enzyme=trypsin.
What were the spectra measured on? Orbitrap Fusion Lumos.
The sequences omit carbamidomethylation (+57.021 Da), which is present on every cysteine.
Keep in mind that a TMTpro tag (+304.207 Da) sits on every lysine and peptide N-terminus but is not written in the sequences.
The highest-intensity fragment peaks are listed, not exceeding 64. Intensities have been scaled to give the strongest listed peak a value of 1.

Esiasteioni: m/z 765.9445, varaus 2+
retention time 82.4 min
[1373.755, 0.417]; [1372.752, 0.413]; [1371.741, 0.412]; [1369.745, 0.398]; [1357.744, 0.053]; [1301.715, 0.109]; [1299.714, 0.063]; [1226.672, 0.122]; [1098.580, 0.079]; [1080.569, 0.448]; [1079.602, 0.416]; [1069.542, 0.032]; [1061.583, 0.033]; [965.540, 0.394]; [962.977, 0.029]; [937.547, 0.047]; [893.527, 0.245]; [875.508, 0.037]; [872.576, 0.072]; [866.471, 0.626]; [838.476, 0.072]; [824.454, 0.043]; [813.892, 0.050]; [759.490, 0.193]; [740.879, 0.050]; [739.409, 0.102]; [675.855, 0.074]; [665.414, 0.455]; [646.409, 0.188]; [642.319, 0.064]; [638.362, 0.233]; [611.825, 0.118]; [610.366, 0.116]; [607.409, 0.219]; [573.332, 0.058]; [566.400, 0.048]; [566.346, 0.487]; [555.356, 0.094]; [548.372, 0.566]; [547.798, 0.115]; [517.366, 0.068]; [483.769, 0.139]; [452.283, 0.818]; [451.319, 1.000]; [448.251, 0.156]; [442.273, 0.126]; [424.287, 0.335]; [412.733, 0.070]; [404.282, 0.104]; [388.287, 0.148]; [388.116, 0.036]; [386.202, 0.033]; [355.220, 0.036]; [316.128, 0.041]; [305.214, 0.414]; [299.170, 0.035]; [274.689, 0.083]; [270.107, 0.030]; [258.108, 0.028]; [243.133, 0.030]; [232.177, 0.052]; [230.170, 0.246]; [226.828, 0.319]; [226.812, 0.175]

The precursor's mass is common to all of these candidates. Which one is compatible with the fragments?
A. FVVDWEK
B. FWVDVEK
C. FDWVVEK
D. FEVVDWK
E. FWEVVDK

E

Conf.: strong
Peaks accounted for: cleaved tag (305.214) | internal-WE (316.128) | a1 (424.287) | y1 (451.319) | b1 (452.283) | y2 (566.346) | a2 (610.366) | b2 (638.362) | y3 (665.414) | a3 (739.409) | a4 (838.476) | b4 (866.471) | y5-H2O (875.508) | y5 (893.527) | a5 (937.547) | b5 (965.540) | y6-H2O (1061.583) | y6 (1079.602) | b6 (1080.569)